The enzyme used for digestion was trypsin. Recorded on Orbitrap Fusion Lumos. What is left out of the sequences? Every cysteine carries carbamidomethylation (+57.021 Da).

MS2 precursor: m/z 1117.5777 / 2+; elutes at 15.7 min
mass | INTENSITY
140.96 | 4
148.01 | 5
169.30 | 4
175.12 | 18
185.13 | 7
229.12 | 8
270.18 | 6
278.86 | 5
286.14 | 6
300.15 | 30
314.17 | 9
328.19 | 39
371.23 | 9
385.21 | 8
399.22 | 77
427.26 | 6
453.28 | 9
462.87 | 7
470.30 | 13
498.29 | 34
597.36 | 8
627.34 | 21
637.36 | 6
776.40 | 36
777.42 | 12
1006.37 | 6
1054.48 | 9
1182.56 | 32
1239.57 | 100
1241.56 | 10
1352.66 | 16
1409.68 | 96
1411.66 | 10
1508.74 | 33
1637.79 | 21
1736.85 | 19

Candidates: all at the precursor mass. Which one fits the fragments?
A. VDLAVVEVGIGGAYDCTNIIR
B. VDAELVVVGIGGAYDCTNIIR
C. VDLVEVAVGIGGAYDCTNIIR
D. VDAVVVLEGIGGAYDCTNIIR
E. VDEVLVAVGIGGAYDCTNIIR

Answer: A (VDLAVVEVGIGGAYDCTNIIR).

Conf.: 0.99
Marked peaks:
  175.12 y1
  185.13 int(LA)
  229.12 int(DL)
  270.18 int(AVV)
  286.14 int(EVG)
  300.15 int(DLA)
  328.19 b3
  371.23 a4
  385.21 int(VEVG)
  399.22 b4
  470.30 a5
  498.29 b5
  597.36 b6
  776.40 y6
  1054.48 y8
  1182.56 y10
  1239.57 y11
  1352.66 y12
  1409.68 y13
  1508.74 y14
  1637.79 y15
  1736.85 y16